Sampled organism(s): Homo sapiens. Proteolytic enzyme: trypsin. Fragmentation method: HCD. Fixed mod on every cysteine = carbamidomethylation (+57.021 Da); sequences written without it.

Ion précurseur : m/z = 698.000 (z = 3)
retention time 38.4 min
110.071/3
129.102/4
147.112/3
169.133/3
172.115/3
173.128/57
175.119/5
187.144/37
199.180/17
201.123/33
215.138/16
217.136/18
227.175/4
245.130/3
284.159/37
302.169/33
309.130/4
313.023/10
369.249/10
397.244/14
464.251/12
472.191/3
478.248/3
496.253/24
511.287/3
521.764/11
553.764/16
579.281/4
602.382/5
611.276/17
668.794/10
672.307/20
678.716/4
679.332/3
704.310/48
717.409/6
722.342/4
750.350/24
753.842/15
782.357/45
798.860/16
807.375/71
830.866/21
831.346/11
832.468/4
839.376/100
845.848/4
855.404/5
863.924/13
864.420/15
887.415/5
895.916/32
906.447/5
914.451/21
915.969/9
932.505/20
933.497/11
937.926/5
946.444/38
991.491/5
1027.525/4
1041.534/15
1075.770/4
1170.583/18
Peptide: SLTINGVADDDALAEERM[+15.9949]R
Assignment confidence: 0.99
Calculated mass: 2090.9902 Da; Intensity explained: 76%; Protein's organism: Homo sapiens; Order not shown by the fragments: S1-L2, A12-L13, A14-E16, R17-M18
Labelled peaks: 173.128: a2, 175.119: y1, 187.144: internal LT-CO, 201.123: b2, 215.138: internal LT, 284.159: b3-H2O, 302.169: b3, 397.244: b4-H2O, 464.251: y8-CH4SO++, 478.248: y3, 496.253: y8++, 511.287: b5-H2O, 521.764: y9-CH4SO++, 553.764: y9++, 579.281: y10-CH4SO++, 611.276: y10++, 668.794: y11++, 672.307: y12-CH4SO++, 704.310: y12++, 750.350: y14-CH4SO++, 753.842: y13++, 782.357: y14++, 807.375: y6, 830.866: y15-NH3++, 839.376: y15++, 863.924: y16-CH4SO++, 864.420: y16-CH4SO++ M+1, 887.415: y16-NH3++, 895.916: y16++, 937.926: y17-NH3++, 946.444: y17++, 991.491: y8